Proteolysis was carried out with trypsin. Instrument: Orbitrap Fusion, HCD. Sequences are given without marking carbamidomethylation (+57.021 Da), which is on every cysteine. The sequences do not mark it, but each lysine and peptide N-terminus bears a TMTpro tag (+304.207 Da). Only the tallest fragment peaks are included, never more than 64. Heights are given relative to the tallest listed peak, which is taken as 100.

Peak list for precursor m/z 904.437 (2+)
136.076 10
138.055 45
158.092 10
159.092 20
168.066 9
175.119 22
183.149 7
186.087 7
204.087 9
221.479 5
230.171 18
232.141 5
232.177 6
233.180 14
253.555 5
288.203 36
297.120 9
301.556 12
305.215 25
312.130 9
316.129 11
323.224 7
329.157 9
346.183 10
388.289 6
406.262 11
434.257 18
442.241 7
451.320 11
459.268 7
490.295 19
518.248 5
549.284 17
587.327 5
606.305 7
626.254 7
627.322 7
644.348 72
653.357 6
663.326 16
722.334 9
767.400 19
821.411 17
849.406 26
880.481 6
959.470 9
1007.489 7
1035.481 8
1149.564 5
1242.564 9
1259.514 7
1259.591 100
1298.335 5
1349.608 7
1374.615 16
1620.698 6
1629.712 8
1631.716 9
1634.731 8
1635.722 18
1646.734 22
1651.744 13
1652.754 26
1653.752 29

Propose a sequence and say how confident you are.
EDGGWWEGQINGR (confidence 0.99)

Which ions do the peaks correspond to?
158.092 (y1-NH3), 159.092 (immonium W), 175.119 (y1), 186.087 (internal GQ), 232.141 (y2), 305.215 (tag ion), 316.129 (internal WE), 329.157 (y3-NH3), 346.183 (y3), 406.262 (a1), 434.257 (b1), 442.241 (y4-NH3), 459.268 (y4), 549.284 (b2), 587.327 (y5), 606.305 (b3), 627.322 (y6-NH3), 644.348 (y6), 663.326 (b4), 821.411 (a5), 849.406 (b5), 959.470 (y8), 1007.489 (a6), 1035.481 (b6), 1242.564 (y11-NH3), 1259.591 (y11), 1349.608 (b9), 1374.615 (y12)

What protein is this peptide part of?
SH3 domain-containing kinase-binding protein 1 (Sh3kbp1, Q925Q9), residues 32 to 44.

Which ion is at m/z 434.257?
The ion at m/z 434.257 is b1, corresponding to the first residue (E), charge 1+.

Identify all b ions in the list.
b1, b2, b3, b4, b5, b6 and b9.

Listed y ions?
y1, y2, y3, y4, y5, y6, y8, y11 and y12.